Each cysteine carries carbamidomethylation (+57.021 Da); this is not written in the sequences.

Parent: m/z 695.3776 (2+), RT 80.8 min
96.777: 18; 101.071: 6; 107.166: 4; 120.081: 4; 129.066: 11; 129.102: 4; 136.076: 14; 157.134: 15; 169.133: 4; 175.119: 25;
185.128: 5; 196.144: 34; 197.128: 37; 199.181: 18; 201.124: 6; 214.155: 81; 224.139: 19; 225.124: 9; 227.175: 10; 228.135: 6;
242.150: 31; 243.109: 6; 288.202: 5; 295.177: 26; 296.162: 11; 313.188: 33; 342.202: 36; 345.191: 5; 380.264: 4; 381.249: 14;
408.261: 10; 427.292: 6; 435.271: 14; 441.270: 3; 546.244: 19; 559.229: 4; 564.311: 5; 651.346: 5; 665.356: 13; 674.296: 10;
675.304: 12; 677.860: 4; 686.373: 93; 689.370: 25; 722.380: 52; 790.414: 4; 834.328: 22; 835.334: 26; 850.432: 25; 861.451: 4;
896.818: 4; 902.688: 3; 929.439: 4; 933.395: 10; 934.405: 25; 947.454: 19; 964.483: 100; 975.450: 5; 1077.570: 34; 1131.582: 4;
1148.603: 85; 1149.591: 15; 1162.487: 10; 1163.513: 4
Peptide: QIAINQGTEFIR
Certainty: near certain, 99%
Competing matches: -
Formula: C61H100N18O19
Theoretical neutral mass: 1388.7412 Da
Bond coverage: 10 of 11
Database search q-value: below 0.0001
Protein: Flagellar L-ring protein (flgH, P0A6S1)
Organism: Escherichia coli
Observed mass: 1388.741 Da
Residues the ladder does not order: Q1-I2
Matched peaks:
96.777: 18 unassigned; 101.071: 6 a1; 107.166: 4 unassigned; 120.081: 4 immonium F; 129.066: 11 unassigned; 129.102: 4 unassigned; 136.076: 14 unassigned; 157.134: 15 internal-IA-CO; 169.133: 4 unassigned; 175.119: 25 y1;
185.128: 5 internal-IA; 196.144: 34 unassigned; 197.128: 37 unassigned; 199.181: 18 unassigned; 201.124: 6 unassigned; 214.155: 81 a2; 224.139: 19 b2-H2O; 225.124: 9 b2-NH3; 227.175: 10 unassigned; 228.135: 6 internal-IN;
242.150: 31 b2; 243.109: 6 internal-NQ; 288.202: 5 y2; 295.177: 26 b3-H2O; 296.162: 11 b3-NH3; 313.188: 33 b3; 342.202: 36 unassigned; 345.191: 5 unassigned; 380.264: 4 unassigned; 381.249: 14 unassigned;
408.261: 10 b4-H2O; 427.292: 6 unassigned; 435.271: 14 y3; 441.270: 3 unassigned; 546.244: 19 unassigned; 559.229: 4 unassigned; 564.311: 5 y4; 651.346: 5 b6-NH3; 665.356: 13 y5; 674.296: 10 unassigned;
675.304: 12 unassigned; 677.860: 4 unassigned; 686.373: 93 parent-H2O^2; 689.370: 25 unassigned; 722.380: 52 y6; 790.414: 4 unassigned; 834.328: 22 unassigned; 835.334: 26 unassigned; 850.432: 25 y7; 861.451: 4 unassigned;
896.818: 4 unassigned; 902.688: 3 unassigned; 929.439: 4 unassigned; 933.395: 10 unassigned; 934.405: 25 unassigned; 947.454: 19 y8-NH3; 964.483: 100 y8; 975.450: 5 unassigned; 1077.570: 34 y9; 1131.582: 4 y10-NH3;
1148.603: 85 y10; 1149.591: 15 unassigned; 1162.487: 10 unassigned; 1163.513: 4 unassigned
Probable second peptide in the scan: LLDIVCGAPNCR (2+, m/z 694.34): b2 227.175, b3 342.202, y4 546.244, y7 834.328, y8 933.395

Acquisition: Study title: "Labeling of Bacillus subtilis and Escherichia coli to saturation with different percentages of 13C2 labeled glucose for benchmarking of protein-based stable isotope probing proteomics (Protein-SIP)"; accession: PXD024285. Species in the dataset: Escherichia coli and Bacillus subtilis subsp. subtilis 6051-HGW. Conditions of this sample: strain: K12; material: cells; medium: M9 minimal medium with glucose; treatment: glucose-2-13C labeling; dose: 0% 13C2 glucose (natural abundance). Digestion enzyme: trypsin. MS/MS on Q Exactive Plus, fragmentation by HCD.